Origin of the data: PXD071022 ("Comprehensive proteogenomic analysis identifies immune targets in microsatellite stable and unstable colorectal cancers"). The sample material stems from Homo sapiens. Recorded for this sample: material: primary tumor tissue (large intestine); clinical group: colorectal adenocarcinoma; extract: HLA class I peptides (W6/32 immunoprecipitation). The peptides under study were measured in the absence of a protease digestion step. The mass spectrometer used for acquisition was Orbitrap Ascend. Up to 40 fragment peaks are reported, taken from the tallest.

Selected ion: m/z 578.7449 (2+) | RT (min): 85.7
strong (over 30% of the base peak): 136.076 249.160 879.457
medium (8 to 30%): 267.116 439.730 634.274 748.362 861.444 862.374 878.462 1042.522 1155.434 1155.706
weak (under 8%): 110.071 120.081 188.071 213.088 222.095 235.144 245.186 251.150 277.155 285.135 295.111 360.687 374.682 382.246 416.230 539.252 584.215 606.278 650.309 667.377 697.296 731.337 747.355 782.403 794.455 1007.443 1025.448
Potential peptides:
1) MYMGEEHLF (0.99)
Mods: none | Precursor mass error: +2.0 ppm | Share of listed intensity explained: 24% | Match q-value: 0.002 | Organism: Homo sapiens | Neutral mass: 1155.475 Da | Order not shown by the fragments: G4-E6, H7-F9
Ion assignments: 110.071 -> H immonium | 120.081 -> F immonium | 136.076 -> Y immonium | 267.116 -> a2 | 295.111 -> b2 | 416.230 -> y3 | 731.337 -> y6 | 862.374 -> y7 | 1025.448 -> y8